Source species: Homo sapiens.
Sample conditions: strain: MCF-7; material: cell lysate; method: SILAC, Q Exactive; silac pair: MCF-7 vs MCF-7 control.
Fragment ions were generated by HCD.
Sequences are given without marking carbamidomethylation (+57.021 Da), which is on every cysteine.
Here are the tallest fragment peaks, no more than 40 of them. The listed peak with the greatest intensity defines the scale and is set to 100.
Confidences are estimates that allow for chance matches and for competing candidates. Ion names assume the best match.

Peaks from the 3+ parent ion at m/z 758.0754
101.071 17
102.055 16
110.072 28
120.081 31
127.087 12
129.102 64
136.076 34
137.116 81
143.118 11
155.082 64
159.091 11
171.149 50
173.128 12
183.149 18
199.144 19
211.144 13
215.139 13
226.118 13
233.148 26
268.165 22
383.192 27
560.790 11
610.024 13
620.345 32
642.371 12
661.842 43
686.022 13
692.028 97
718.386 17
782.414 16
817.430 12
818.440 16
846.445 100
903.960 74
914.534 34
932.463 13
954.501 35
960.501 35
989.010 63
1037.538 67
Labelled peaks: 954.501 y8, 661.842 y11(2+), 718.386 y12(2+), 782.414 y13(2+), 846.445 y15(2+), 903.960 y16(2+), 960.501 y17(2+), 989.010 y18(2+), 1037.538 y19(2+), 692.028 y19(3+), 199.144 b2, 620.345 b7-18, 171.149 a2, 127.087 int PG-28, 155.082 int PG, 183.149 int IP-28, 211.144 int IP, 268.165 int PGL, 383.192 int PGLD, 101.071 imm Q, 102.055 imm E
Possible peptides:
- VVPGLDGAQIPRDPSQQELPR, 90%
PTMs: none
Theoretical neutral mass: 2271.1971 Da
Mass error: +3.2 ppm
Share of listed intensity explained: 65%
Cleavages seen: 9 of 20
Observed mass: 2271.204 Da